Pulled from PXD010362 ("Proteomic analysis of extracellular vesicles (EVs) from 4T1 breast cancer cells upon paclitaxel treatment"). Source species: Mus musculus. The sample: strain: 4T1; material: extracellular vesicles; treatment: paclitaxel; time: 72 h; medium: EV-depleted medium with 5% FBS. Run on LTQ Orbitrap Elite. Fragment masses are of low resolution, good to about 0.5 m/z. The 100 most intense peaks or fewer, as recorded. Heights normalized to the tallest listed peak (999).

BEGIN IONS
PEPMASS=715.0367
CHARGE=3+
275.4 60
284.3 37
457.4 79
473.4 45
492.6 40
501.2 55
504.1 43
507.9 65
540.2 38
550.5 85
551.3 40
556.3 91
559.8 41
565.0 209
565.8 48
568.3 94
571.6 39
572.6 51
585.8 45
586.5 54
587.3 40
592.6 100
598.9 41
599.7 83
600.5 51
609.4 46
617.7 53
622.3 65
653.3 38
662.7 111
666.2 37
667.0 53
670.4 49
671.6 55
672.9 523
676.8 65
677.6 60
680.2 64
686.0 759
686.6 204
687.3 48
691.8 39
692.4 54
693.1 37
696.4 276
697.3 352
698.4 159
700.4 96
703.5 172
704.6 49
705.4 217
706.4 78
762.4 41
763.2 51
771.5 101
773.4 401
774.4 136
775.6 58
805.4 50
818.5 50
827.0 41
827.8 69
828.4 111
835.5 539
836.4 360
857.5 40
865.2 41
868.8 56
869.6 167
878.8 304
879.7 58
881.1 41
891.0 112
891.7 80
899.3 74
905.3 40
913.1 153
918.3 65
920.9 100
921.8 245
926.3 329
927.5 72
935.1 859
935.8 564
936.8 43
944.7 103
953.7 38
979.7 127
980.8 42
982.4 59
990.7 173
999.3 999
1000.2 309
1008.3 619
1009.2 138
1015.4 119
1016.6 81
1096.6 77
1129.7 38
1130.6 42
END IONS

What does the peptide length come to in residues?
A total of 19 residues.

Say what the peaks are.
565.0  y10^2+
686.0  y12^2+ +IE
835.5  y15^2+ +PSD
979.7  y17^2+ +C[Carbamidomethyl]Q
1008.3  y18^2+ +G
773.4  b7
1015.4  b9 +IE
878.8  b16^2+
935.1  b17^2+ +I
999.3  b18^2+ +K
869.6  b16-H2O^2+ or b8-NH3
774.4  b7 isotope

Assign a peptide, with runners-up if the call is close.
KGC[Carbamidomethyl]QPSDIENPRGSQTIKK [0.99]

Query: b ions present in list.
b7, b9, b16, b17 and b18.

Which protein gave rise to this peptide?
Integrin beta-1 (Itgb1, P09055), residues 73 to 91.